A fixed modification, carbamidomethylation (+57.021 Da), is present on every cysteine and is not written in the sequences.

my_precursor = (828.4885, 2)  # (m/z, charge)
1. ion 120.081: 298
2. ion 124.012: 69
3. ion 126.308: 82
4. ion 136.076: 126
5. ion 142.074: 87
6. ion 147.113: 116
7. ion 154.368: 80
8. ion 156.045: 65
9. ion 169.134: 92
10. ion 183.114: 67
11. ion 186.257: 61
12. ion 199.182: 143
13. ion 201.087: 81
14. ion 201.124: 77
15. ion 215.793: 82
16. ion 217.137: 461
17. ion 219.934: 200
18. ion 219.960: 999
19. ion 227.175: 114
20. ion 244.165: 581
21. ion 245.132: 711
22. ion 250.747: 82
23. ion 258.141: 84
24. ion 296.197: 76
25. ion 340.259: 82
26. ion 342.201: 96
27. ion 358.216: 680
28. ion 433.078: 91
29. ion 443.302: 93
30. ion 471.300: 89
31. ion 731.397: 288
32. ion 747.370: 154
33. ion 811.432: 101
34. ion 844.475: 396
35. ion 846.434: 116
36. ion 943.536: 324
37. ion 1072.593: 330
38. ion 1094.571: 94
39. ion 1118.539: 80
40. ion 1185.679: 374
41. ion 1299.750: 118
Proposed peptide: LMLLLEVISGETLPK - 0.99
Mods: none | Elemental formula: C76H134N16O22S | Mass error: +2.7 ppm | Matched intensity: 60% | Cleavages seen: 9 of 14 | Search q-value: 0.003 | Protein: Alpha-actinin, sarcomeric (Actn, P18091) | Residues: 68-82 | Neutral mass: 1654.962 Da | Residues the ladder does not order: L1-M2, S9-L13
Peak annotations:
m/z 147.11: y1
m/z 183.11: int. IS-H2O
m/z 199.18: int. LL-CO
m/z 201.12: int. IS
m/z 217.14: a2
m/z 227.18: int. LL
m/z 244.17: y2
m/z 245.13: b2
m/z 340.26: int. LLL
m/z 342.20: int. LEV
m/z 358.22: b3
m/z 443.30: a4
m/z 471.30: b4
m/z 731.40: y7
m/z 844.48: y8
m/z 943.54: y9
m/z 1072.59: y10
m/z 1185.68: y11

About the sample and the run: The sample was sourced from Drosophila melanogaster. Sample details: material: flight muscle. The digest was prepared with trypsin. Instrument: Q Exactive HF (fragmentation by HCD).